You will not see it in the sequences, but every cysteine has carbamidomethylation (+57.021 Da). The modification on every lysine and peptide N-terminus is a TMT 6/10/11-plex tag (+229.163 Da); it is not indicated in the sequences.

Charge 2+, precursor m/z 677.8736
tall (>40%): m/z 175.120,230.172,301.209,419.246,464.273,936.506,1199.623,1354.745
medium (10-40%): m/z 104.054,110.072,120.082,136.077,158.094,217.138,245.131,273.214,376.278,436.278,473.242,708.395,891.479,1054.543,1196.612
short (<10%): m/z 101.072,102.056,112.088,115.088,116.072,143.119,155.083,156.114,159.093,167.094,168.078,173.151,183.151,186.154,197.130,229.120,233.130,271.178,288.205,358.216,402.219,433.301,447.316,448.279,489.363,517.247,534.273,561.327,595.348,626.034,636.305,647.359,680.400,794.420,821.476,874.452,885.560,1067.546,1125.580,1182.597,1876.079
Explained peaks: 175.120 = y(1) +R | 288.205 = y(2) +L | 419.246 = y(3) +M | 534.273 = y(4) +D | 647.359 = y(5) +L | 794.420 = y(6) +F | 891.479 = y(7) +P | 1054.543 = y(8) +Y | 301.209 = b(1) +A | 464.273 = b(2) +Y | 561.327 = b(3) +P | 708.395 = b(4) +F | 821.476 = b(5) +L | 936.506 = b(6) +D | 1067.546 = b(7) +M | 158.094 = y(1)-NH3 | 271.178 = y(2)-NH3 | 402.219 = y(3)-NH3 | 517.247 = y(4)-NH3 | 874.452 = y(7)-NH3 | 273.214 = a(1) | 436.278 = a(2) | 680.400 = a(4) | 1354.745 = precursor | 229.120 = int LD | 245.131 = int PF | 358.216 = int PFL | 473.242 = int PFLD | 104.054 = M immonium | 112.088 = R-NH3 immonium | 120.082 = F immonium | 136.077 = Y immonium | 230.172 = tag ion
Matches: {"AYPFLDMLR": "firm"}
Mods: only the fixed ones; Molecular formula: C61[13C]4H100N13[15N]O15S; Precursor error: +0.6 ppm; Share of listed intensity explained: 73%; Bond coverage: 8 of 8; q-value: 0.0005; From protein: DUF1840 domain-containing protein (H16_A0158, Q0KFB1); Location: 85-93

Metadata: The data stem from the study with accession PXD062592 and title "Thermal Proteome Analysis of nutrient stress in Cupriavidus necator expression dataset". The sample was sourced from Cupriavidus necator H16. Cells lysed in urea or heated over a 30–100 °C gradient then lysed; tryptic digestion, TMT-10plex labelling for thermal profiling; nano-LC C18, 300 min gradient; Q Exactive positive mode, top-12 DDA HCD; MaxQuant search. Recorded for this sample: strain: H16; material: cells. Protein digestion was performed with trypsin. Mass spectrometer: Q Exactive. Processing: isotope clusters collapsed and converted to charge 1; other peaks left as measured.